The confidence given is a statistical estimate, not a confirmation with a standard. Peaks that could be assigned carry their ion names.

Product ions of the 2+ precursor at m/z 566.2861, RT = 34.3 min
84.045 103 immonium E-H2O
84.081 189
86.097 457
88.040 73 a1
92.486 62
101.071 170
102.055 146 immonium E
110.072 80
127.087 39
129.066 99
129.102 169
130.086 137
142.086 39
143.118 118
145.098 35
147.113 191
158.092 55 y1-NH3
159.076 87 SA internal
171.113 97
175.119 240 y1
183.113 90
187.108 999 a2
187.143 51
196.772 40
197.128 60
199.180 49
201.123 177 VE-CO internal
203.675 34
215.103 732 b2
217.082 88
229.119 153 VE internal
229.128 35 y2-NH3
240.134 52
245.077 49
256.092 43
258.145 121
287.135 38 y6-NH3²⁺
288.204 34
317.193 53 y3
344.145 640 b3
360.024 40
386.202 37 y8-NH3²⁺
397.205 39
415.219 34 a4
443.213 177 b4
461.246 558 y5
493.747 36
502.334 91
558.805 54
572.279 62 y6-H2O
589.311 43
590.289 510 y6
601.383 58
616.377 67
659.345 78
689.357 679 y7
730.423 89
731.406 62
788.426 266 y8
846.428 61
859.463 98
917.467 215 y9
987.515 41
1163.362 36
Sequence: DVEVVEGSAAR - confident
Formula: C46H78N14O19 | Error: +0.8 ppm | Matched intensity: 64% | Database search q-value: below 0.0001 | Observed mass: 1130.558 Da | Order not fixed by the main ion series: D1-V2, G7-S8

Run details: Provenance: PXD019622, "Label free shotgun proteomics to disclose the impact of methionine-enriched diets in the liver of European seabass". Sample source (organism): Dicentrarchus labrax. Sample conditions: material: liver; time: 85 days of feeding. The proteins underwent trypsin digestion. Data were collected on Q Exactive.